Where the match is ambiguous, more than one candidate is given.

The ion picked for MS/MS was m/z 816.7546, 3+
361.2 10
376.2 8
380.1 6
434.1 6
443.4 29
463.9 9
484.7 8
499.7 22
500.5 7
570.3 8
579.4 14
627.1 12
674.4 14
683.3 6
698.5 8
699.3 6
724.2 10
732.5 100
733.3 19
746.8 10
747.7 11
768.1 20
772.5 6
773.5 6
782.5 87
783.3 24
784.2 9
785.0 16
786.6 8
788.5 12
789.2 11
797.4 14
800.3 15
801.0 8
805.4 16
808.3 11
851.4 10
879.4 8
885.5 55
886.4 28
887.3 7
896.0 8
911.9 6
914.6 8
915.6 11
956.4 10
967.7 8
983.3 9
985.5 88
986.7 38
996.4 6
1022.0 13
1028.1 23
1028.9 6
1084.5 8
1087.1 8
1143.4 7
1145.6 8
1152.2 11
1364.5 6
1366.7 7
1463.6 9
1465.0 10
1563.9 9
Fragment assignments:
| m/z | ion |
|---|---|
| 361.2 | y2 +WR |
| 788.5 | y6 |
| 885.5 | y7 +P |
| 443.4 | y7^2 |
| 956.4 | y8 +A |
| 1084.5 | y9 +Q |
| 1366.7 | y12 +PGQ |
| 1463.6 | y13 +P |
| 732.5 | y13^2 |
| 768.1 | y14^2 +A |
| 996.4 | y19^2 |
| 570.3 | b3 +[+229.1629]-QVL |
| 698.5 | b5 +GA |
| 914.6 | b7 +ES |
| 985.5 | b8 +A |
| 746.8 | b13^2 |
| 1563.9 | b14 +A |
| 782.5 | b14^2 |
| 879.4 | b16^2 +PP |
| 967.7 | b8-H2O |
| 773.5 | b14-H2O^2 |
| 886.4 | y7 M+1 |
| 986.7 | b8 M+1 |
Peptide: [+229.1629]-QVLGAESAPPGQQAPPNTDWR - 0.99
Molecular formula: C104[13C]4H167N30[15N]O34 | Monoisotopic mass: 2447.2396 Da | Cleavages seen: 12 of 20 | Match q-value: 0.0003 | Protein match: Protocadherin gamma-C3 (PCDHGC3, Q9UN70) | Organism: Homo sapiens | Neutral mass: 2447.242 Da

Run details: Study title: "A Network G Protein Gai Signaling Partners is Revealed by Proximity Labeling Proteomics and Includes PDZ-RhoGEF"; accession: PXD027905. The sample was obtained from Homo sapiens. Enzyme used for proteolysis: trypsin. Instrument = Orbitrap Fusion; fragmentation = CID. MS2 resolution: low (0.5 m/z tolerance).